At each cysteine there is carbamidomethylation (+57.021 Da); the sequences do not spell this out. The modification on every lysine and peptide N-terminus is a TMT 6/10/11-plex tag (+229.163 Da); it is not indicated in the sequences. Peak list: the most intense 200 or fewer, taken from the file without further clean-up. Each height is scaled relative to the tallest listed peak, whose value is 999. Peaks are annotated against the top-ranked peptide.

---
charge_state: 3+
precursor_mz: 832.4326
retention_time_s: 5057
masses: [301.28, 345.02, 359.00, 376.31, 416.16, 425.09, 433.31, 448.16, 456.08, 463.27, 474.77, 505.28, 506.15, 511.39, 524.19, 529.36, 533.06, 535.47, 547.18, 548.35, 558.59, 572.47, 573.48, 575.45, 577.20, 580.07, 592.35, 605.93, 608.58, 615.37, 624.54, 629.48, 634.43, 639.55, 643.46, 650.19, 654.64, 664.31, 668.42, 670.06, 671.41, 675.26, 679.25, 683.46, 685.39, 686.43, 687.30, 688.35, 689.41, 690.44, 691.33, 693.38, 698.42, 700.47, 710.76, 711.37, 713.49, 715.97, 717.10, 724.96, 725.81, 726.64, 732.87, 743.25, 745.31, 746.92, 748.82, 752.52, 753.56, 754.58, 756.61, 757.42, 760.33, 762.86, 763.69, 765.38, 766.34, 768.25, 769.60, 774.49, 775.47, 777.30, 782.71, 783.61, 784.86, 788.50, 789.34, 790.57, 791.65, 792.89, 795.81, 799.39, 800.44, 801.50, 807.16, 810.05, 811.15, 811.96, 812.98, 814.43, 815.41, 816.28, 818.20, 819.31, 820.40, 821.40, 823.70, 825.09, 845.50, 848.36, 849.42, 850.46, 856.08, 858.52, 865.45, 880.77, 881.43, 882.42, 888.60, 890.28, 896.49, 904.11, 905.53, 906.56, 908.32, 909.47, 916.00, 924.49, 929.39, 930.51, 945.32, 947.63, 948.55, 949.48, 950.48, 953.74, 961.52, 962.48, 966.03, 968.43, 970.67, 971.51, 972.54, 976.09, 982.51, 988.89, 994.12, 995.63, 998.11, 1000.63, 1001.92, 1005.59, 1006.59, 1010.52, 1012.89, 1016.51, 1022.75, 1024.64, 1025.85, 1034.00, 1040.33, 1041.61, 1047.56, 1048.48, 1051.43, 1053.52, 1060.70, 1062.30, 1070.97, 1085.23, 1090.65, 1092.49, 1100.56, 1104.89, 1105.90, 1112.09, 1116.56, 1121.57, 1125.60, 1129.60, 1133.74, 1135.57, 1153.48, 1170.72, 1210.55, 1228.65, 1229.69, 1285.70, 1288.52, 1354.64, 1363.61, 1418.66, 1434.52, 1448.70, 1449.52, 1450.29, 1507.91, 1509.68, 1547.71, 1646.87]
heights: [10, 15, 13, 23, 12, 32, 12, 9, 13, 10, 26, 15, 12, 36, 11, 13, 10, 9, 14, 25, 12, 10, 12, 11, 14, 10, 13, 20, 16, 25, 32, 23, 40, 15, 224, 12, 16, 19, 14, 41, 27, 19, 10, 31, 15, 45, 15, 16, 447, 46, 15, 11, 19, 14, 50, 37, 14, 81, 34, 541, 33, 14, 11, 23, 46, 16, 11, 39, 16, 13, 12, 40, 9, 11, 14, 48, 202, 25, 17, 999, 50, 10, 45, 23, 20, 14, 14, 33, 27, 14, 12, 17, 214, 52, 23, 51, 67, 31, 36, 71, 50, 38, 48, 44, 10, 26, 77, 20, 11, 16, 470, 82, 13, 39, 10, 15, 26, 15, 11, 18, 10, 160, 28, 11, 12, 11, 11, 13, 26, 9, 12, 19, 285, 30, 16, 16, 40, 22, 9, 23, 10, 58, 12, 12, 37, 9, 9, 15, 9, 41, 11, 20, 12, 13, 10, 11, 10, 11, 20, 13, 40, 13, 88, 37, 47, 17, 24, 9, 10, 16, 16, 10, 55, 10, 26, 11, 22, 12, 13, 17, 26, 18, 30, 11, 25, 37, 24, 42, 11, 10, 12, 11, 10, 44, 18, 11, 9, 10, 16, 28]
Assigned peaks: 376.31 y1 | 689.41 y4 | 849.42 y5 | 948.55 y6 | 474.77 y6++ | 1047.56 y7 | 905.53 y14++ | 1005.59 y16++ | 686.43 b5 | 858.52 b7 | 971.51 b8 | 1100.56 b9 | 1228.65 b10 | 1285.70 b11 | 643.46 b11++ | 1448.70 b12 | 724.96 b12++ | 774.49 b13++ | 1646.87 b14 | 904.11 b15++ | 671.41 y4-H2O | 715.97 b12-H2O++ | 687.30 b5 13C | 690.44 y4 13C | 850.46 y5 13C | 949.48 y6 13C | 972.54 b8 13C | 1048.48 y7 13C | 1229.69 b10 13C | 1449.52 b12 13C
First choice: ANATVDGLEQGYVVCPSEK (confidence 0.99)
Modified residues: only the fixed ones; Calculated mass: 2494.2779 Da; Precursor mass error: -0.8 ppm; Backbone bonds with an ion: 12 of 18; Source protein: ATP-dependent RNA helicase DDX18 (DDX18, Q9NVP1); Protein's organism: Homo sapiens; Measured neutral mass: 2494.276 Da

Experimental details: The origin of the sample is Homo sapiens. Experimental condition: fraction: 18. Cleaved with trypsin. Fragment spectra were generated by CID and measured on Orbitrap Fusion Lumos. Fragments were measured at unit resolution, so match them within 0.5 m/z.